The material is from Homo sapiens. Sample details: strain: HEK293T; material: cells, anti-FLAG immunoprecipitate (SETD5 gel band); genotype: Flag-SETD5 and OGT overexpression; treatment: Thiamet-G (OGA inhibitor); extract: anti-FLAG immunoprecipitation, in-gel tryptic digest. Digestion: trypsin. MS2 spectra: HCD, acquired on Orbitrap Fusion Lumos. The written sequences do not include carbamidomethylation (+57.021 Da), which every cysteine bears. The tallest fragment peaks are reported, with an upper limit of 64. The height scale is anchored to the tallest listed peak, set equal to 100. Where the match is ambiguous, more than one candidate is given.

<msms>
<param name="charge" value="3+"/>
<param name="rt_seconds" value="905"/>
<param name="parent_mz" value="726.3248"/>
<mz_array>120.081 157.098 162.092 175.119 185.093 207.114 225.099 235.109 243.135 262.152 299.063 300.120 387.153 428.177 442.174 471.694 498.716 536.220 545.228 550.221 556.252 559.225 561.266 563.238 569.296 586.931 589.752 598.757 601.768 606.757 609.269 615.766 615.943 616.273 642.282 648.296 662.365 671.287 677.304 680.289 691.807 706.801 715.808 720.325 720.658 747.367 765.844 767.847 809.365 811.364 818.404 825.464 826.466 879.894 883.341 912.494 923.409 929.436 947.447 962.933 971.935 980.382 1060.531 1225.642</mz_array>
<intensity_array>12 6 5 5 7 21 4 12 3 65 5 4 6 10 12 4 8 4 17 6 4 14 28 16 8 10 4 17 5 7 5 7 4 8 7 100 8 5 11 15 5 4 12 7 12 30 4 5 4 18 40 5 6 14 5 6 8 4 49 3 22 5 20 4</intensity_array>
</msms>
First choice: FSPSHSSM(diox)SHLEAVSPSDSR
Estimated confidence: 90%
Other possibilities: -
Mods: dioxidation on M8; Monoisotopic mass: 2175.9491 Da; Error: +1.6 ppm; Explained intensity: 77%; Bonds covered: 15 of 19; Species: Homo sapiens; Order not shown by the fragments: S7-S9, P16-D18
Assigned peaks: immonium F = 120.081 | internal SP-CO = 157.098 | y1 = 175.119 | internal SP = 185.093 | a2 = 207.114 | internal SH = 225.099 | b2 = 235.109 | internal LE = 243.135 | y2 = 262.152 | internal PSD = 300.120 | internal SPSD = 387.153 | b10-H2O++ = 550.221 | b5 = 556.252 | b10++ = 559.225 | y5 = 561.266 | b11-H2O++ = 606.757 | b11++ = 615.766 | y17+++ = 615.943 | y17+++ iso1 = 616.273 | y6 = 648.296 | b12-H2O++ = 671.287 | y19+++ = 677.304 | b12++ = 680.289 | b13-H2O++ = 706.801 | b13++ = 715.808 | precursor-H2O+++ = 720.325 | precursor-NH3+++ = 720.658 | y7 = 747.367 | y14++ = 767.847 | y15++ = 811.364 | y8 = 818.404 | y16++ = 879.894 | y17++ = 923.409 | y9-H2O = 929.436 | y9 = 947.447 | y18-H2O++ = 962.933 | y18++ = 971.935 | b9 = 980.382 | y10 = 1060.531